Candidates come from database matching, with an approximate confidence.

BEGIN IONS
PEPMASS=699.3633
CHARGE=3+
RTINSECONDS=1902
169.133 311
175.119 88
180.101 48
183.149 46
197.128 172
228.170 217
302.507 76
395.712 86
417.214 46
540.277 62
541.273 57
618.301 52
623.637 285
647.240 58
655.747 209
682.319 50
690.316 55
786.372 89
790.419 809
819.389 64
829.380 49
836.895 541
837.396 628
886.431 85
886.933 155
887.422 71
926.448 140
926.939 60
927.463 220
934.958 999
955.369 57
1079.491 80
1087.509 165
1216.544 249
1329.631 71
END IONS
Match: VKPVTNQIEC[Carbamidomethyl]HPYLNQR, probability 0.99
Explained intensity: 81%; Observed mass: 2095.068 Da
Annotated peaks:
169.133,PV-CO internal
175.119,y1
197.128,PV internal
228.170,b2
395.712,y6 2+
417.214,y3
540.277,PVTNQ internal
623.637,y15 3+
786.372,y12 2+
790.419,y6
836.895,y13 2+
837.396,y13 2+ M+1
886.431,y14 2+
886.933,y14 2+ M+1
926.448,y15-NH3 2+
934.958,y15 2+
1087.509,y8
1216.544,y9
1329.631,y10

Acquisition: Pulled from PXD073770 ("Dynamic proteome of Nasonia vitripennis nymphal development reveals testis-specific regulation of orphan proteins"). Species sampled: Nasonia vitripennis. The proteins underwent trypsin digestion. Note that the instrument was Q Exactive HF.